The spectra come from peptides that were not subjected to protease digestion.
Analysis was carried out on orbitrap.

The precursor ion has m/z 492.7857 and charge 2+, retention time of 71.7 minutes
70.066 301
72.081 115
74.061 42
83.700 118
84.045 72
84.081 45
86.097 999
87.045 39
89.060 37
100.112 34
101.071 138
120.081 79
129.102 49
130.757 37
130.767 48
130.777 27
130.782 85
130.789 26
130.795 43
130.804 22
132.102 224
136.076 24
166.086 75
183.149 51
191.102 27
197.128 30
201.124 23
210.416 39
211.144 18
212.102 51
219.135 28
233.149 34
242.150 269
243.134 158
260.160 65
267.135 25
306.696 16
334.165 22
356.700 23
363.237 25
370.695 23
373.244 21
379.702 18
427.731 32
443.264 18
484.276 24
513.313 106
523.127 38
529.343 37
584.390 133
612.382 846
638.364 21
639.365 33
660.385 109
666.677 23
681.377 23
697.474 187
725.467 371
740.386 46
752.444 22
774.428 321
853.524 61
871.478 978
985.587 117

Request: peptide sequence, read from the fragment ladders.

The precursor appears at m/z 492.7857 with charge 2+; its neutral mass is 983.557 Da.

y ladder, starting at 19.018 for water plus a proton, read from the C-terminus:
y1 132.102: +113.084 = L/I
y ion 260.160: +128.058 = a gap consistent with Q, or A + G
y ion 373.244: +113.084 = L/I
y ion 529.343: +156.099 = R
y ion 660.385: +131.042 = M
y ion 774.428: +114.043 = N
y ion 871.478: +97.050 = P
MH+ minus the last y ion: 113.09 = L/I

Reading, N- to C-terminus: LPNMRL[gap 128.058]L (unresolved stretches are given as masses). Any L could be I.

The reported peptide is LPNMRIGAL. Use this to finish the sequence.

The gap of 128.058 is GA, calculated 128.059.
The whole peptide comes to 983.559 Da, against 983.557 measured.

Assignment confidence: 0.99
Fragment ions: 86.097 L/I immonium; 871.478 y(8); 774.428 y(7); 70.066 P immonium; 242.150 y(3)-H2O; 132.102 y(1); 660.385 y(6); 260.160 y(3); 183.149 a(2); 212.102 PN internal; 529.343 y(5); 427.731 y(8)-NH3²⁺; 484.276 p-NH3²⁺; 373.244 y(4); 211.144 b(2)